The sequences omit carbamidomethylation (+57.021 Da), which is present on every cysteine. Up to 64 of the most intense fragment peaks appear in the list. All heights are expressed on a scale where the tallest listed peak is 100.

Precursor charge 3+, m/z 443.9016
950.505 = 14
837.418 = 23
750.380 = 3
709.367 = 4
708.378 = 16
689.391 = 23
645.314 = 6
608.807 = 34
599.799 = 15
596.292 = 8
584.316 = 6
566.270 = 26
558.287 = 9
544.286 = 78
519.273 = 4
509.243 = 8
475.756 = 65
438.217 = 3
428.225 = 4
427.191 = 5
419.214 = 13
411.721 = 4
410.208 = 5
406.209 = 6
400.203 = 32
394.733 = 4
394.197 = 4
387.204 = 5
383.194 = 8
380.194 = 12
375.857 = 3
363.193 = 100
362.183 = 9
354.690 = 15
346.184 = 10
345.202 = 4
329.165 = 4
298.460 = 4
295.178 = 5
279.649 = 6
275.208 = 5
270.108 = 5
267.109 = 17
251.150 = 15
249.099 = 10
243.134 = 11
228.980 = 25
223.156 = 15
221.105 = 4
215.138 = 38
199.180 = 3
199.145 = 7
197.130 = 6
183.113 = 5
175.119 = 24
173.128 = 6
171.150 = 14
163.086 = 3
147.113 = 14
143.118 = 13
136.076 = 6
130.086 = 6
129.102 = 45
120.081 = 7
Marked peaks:
175.12	y1+
346.18	y3+
509.24	y4+
566.27	y5+
708.38	y6+
354.69	y6++
837.42	y7+
419.21	y7++
950.51	y8+
475.76	y8++
544.29	y9++
363.19	y9+++
608.81	y10++
406.21	y10+++
243.13	b2+
380.19	b3+
410.21	y7-H2O++
599.80	y10-H2O++
362.18	b3-H2O+
215.14	a2+
223.16	int. HL-CO
249.10	int. EH-H2O
251.15	int. HL
267.11	int. EH
136.08	Y immonium
Best candidate: LEHLEK[Methyl]GYGNR - strong
Modifications: methylation on K6 | Chemical formula: C58H92N18O18 | Calculated mass: 1328.6837 Da | Explained intensity: 64% | Bonds covered: 9 of 10 | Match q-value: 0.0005 | Neutral mass: 1328.683 Da

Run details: Sample conditions: organism: Metallosphaera javensis; material: whole cells; treatment: none (host monoculture). The protein sample was treated with trypsin for digestion. Fragment spectra were generated by HCD and measured on Orbitrap Exploris 480.